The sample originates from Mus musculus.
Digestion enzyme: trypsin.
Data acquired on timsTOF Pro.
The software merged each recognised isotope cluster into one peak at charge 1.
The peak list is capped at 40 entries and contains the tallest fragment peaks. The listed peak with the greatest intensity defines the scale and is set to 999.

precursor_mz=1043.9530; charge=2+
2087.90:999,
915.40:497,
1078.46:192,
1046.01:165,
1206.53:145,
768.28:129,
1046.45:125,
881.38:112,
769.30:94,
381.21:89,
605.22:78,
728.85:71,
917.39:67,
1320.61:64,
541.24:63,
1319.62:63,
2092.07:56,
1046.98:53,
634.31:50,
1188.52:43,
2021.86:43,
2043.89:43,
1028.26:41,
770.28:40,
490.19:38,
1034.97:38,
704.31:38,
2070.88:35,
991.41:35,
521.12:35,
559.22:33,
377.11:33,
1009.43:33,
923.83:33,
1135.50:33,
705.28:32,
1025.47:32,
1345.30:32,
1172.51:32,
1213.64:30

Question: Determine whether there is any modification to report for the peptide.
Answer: Yes, carbamidomethylation on C2, deamidation on N5 and carbamidomethylation on C13.

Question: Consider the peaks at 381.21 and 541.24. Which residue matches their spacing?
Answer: The separation is 160.03, consistent with cysteine (C) with carbamidomethylation at residue mass 160.03.

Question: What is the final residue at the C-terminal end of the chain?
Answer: Lysine (K).

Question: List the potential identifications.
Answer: IC[+57.0215]DTN[+0.9840]YIQYPNYC[+57.0215]SFK (firm, 98%)

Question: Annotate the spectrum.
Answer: 381.21: y3, 490.19: b4, 541.24: y4, 605.22: b5, 704.31: y5, 768.28: b6, 769.30: internal-PNYC[+57.0215]SF, 881.38: b7, 915.40: y7, 991.41: b8-18, 1009.43: b8, 1078.46: y8, 1172.51: b9, 1188.52: y9-18, 1206.53: y9, 1319.62: y10

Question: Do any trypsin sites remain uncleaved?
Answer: None present.

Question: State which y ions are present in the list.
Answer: y3, y4, y5, y7, y8, y9 and y10.

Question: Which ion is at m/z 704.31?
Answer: m/z 704.31 is identified as y5, representing the last 5 residues (YCSFK), charge 1+.

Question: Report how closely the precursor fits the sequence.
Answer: By calculation the m/z is 1043.9479, which means an error of +4.9 ppm.